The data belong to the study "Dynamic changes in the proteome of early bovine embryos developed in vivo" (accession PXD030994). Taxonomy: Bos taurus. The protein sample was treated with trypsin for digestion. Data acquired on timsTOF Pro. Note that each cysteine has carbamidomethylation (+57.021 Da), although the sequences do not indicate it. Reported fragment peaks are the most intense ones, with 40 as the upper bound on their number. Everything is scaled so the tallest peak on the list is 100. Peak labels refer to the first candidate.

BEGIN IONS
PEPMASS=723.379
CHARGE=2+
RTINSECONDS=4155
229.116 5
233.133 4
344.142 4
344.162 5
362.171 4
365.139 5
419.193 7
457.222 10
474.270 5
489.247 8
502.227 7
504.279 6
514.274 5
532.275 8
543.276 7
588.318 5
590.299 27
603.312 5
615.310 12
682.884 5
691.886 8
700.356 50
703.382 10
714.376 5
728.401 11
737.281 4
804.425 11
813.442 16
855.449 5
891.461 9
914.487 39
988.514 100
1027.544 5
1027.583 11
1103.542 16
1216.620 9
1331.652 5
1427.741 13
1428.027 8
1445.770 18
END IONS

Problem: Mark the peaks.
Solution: internal M[+15.9949]LT-H2O 344.16 | internal M[+15.9949]LT 362.17 | b4 419.19 | y4 474.27 | a5 504.28 | b5-H2O 514.27 | b5 532.28 | y5 603.31 | b6-H2O 615.31 | y6 700.36 | p-H2O 2+ 714.38 | b7-H2O 728.40 | y7 813.44 | y8 914.49 | y9 1027.58

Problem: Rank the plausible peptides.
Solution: LSAM[+15.9949]LTLPEDLAR
Confidence: secure, 98%
Likely co-fragmented peptide: LDIDPSTITWQR, charge 2, m/z 722.87; its peaks: b2 229.12 | y4 590.30 | y5 703.38 | y7 891.46 | y8 988.51 | y9 1103.54 | y10 1216.62 | y11 1331.65